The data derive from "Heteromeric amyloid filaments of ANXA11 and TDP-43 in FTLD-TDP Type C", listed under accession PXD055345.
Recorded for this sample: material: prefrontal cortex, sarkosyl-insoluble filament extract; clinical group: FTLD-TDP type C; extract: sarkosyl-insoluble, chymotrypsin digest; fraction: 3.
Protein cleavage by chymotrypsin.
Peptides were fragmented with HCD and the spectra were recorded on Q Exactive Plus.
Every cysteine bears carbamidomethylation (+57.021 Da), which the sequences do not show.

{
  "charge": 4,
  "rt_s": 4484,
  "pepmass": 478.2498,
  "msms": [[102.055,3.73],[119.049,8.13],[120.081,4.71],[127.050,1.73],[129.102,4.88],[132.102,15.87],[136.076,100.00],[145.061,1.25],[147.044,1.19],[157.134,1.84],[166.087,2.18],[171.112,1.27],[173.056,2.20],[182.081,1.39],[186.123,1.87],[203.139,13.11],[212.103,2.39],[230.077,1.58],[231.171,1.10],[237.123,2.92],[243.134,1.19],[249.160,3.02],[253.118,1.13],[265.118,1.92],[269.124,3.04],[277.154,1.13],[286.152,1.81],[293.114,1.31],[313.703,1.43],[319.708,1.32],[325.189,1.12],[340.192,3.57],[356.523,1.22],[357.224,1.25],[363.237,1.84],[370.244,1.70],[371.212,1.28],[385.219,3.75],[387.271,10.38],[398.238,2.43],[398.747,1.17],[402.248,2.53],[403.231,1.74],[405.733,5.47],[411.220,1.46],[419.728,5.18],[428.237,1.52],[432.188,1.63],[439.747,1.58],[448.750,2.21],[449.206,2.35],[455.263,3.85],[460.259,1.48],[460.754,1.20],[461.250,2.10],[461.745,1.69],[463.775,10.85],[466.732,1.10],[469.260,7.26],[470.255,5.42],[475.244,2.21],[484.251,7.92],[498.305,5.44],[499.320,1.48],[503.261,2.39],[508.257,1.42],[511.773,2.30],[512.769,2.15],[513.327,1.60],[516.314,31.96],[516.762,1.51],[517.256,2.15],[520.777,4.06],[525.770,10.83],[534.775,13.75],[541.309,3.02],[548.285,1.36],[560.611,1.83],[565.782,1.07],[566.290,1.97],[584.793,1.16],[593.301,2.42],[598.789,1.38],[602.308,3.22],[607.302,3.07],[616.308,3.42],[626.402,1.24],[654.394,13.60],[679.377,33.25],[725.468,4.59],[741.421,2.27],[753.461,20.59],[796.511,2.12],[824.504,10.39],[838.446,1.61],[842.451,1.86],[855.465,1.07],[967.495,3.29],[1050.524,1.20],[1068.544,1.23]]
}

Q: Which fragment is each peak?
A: 132.102 (y1) | 231.171 (y2) | 387.271 (y3) | 516.314 (y4) | 679.377 (y5) | 340.192 (y5^2) | 173.056 (b2) | 230.077 (b3) | 838.446 (b8) | 419.728 (b8^2) | 967.495 (b9) | 484.251 (b9^2) | 1068.544 (b10) | 534.775 (b10^2) | 616.308 (b11^2) | 560.611 (b14^3) | 370.244 (y3-17) | 498.305 (y4-18) | 584.793 (y9-17^2) | 411.220 (b8-17^2) | 475.244 (b9-18^2) | 1050.524 (b10-18) | 525.770 (b10-18^2) | 607.302 (b11-18^2) | 145.061 (a2) | 186.123 (int. GK) | 212.103 (int. PN) | 237.123 (int. TY-28) | 243.134 (int. LE) | 265.118 (int. TY) | 286.152 (int. ER) | 293.114 (int. YE) | 325.189 (int. PNL) | 385.219 (int. ERV) | 548.285 (int. YERV) | 102.055 (imm. E) | 136.076 (imm. Y)

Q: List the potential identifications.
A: GN(+0.98)GKRPNLETYYERVL (confidence 98%)

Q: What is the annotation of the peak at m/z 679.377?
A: m/z 679.377 is identified as y5, representing the last 5 residues (YERVL), charge 1+.

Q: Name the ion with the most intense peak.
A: m/z 136.076 is assigned as imm. Y, that is, the immonium ion of tyrosine.

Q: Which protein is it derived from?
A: Ganglioside-induced differentiation-associated protein 1 (GDAP1, Q8TB36), residues 269 to 284.